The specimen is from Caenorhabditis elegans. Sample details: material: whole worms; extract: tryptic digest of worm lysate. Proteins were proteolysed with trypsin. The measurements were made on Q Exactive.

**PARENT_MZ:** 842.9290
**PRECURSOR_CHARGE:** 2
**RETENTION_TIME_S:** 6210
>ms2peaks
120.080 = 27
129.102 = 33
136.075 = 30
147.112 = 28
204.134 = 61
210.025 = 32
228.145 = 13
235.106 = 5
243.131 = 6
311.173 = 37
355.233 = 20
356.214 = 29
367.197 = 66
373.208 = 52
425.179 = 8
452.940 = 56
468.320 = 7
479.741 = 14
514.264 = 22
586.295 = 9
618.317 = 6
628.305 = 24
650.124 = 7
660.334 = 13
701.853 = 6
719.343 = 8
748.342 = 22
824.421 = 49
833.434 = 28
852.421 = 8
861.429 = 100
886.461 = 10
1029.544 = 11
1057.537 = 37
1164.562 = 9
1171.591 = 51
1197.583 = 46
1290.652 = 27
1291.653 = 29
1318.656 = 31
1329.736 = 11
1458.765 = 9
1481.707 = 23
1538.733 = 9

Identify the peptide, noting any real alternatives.
ARPEYMLPVNFYGK
Match confidence: 0.99

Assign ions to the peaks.
mz,ion
861.43,b7
367.20,y3
204.13,y2
1171.59,b10
824.42,y7
311.17,internal PVN
1057.54,b9
129.10,y1-H2O
1318.66,b11
136.08,imm(Y)
1291.65,a11 M+1
833.43,a7
147.11,y1
1290.65,a11
120.08,imm(F)
628.31,y5
1481.71,b12
514.26,y4
748.34,b6
479.74,b8^2
228.15,b2
1029.54,a9
586.30,b10^2
1538.73,b13
425.18,internal NFY

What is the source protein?
Alpha-1,4 glucan phosphorylase (pygl-1, Q9N5U1), residues 227 to 240.

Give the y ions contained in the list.
y1, y2, y3, y4, y5 and y7.

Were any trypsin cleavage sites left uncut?
None were missed.

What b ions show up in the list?
b2, b6, b7, b8, b9, b10, b11, b12 and b13.